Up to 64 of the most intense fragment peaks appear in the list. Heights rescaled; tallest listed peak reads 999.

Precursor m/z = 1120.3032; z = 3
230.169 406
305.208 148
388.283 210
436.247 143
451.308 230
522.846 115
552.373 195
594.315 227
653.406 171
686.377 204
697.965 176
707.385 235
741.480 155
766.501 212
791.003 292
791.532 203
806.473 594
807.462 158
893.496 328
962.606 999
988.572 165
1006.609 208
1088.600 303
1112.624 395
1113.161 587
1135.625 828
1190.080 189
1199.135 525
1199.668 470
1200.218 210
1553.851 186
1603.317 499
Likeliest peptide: [+304.2071]-MGTLVSLEPSSVASDVSK[+304.2071]PVLTTK[+304.2071] (confidence 95%) or [+304.2071]-MGTLVSLEPSSVTSDVGK[+304.2071]PVLTTK[+304.2071] (confidence 5%)
Different peptides fit this precursor.
Chemical formula: C130[13C]21H259N29[15N]6O46S
Share of listed intensity explained: 59%
Cleavages seen: 14 of 23
Protein match: Proteasome assembly chaperone 3 (PSMG3, Q9BT73)
Location: 42-65
Protein's organism: Homo sapiens
Order taken from the database: G2-T3, L4-V5, P9-D15, P19-V20
Marked peaks, taking the likeliest candidate:
436.247	b_1
451.308	y_1
552.373	y_2
594.315	b_3
653.406	y_3
697.965	y_7++
741.480	y_8++
766.501	y_4
791.003	y_9++
806.473	b_5
893.496	b_6
962.606	y_6
988.572	b_7-H2O
1006.609	b_7
1112.624	y_16++
1135.625	b_8
1199.135	b_18++

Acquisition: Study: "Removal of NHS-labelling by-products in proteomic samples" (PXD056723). Organisms in this study: Homo sapiens and Bos taurus. Experimental condition: strain: Expi293; material: cell line tryptic peptides; treatment: Tris quench. Proteins were cut into peptides with trypsin. Acquired on Orbitrap Ascend with HCD.